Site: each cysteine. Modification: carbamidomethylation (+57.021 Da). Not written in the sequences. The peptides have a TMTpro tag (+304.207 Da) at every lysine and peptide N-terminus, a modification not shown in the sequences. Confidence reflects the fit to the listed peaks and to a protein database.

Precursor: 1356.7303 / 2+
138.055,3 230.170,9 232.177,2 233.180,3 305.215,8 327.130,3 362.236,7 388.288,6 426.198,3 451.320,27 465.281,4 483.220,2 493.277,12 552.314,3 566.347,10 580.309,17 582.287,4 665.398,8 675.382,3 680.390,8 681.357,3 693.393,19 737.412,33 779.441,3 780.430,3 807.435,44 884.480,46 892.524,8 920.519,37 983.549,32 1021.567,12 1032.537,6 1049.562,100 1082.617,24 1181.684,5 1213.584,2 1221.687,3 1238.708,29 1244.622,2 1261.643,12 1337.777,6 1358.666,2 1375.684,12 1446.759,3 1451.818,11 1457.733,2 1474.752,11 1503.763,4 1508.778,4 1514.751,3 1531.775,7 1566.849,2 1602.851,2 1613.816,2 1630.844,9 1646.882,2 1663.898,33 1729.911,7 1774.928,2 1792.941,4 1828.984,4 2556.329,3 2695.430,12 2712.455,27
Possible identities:
#1 GMSLNLEPDNVGVVVFGNDK (near certain)
Mods: only the fixed ones | Monoisotopic mass: 2711.4449 Da | Precursor mass error: +0.4 ppm | Intensity explained: 93% | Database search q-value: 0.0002 | Observed mass: 2711.446 Da
Fragment annotation: y1 (451.320), y2 (566.347), y3 (680.390), y4 (737.412), y5 (884.480), y6 (983.549), y7 (1082.617), y8 (1181.684), y9 (1238.708), y10 (1337.777), y11 (1451.818), y12 (1566.849), y13 (1663.898), y14 (1792.941), b1 (362.236), b2 (493.277), b3 (580.309), b4 (693.393), b5 (807.435), b6 (920.519), b7 (1049.562), b9 (1261.643), b10 (1375.684), b11 (1474.752), b12 (1531.775), b13 (1630.844), b14 (1729.911), b15 (1828.984), y9-NH3 (1221.687), y13-NH3 (1646.882), y14-H2O (1774.928), b4-H2O (675.382), b7-NH3 (1032.537), b9-NH3 (1244.622), b10-NH3 (1358.666), b11-NH3 (1457.733), b12-NH3 (1514.751), b13-NH3 (1613.816), a2 (465.281), a3 (552.314), a4 (665.398), a5 (779.441), a6 (892.524), a7 (1021.567), a11 (1446.759), a13 (1602.851), parent (2712.455), internal PDN (327.130), internal PDNV (426.198), internal PDNVG (483.220), internal PDNVGV (582.287), whole tag (305.215)

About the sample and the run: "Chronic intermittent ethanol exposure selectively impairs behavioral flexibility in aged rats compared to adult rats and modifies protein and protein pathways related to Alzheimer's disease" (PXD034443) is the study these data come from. Source organism: Rattus norvegicus. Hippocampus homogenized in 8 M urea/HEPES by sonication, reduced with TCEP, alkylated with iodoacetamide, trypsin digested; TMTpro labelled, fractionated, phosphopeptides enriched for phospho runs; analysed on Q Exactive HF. Conditions of this sample: material: hippocampus; time: young adult (8 weeks old at start); tmt mix: ethanol gavage and water gavage rats; fraction: 6. Digested with trypsin. The data come from Q Exactive HF.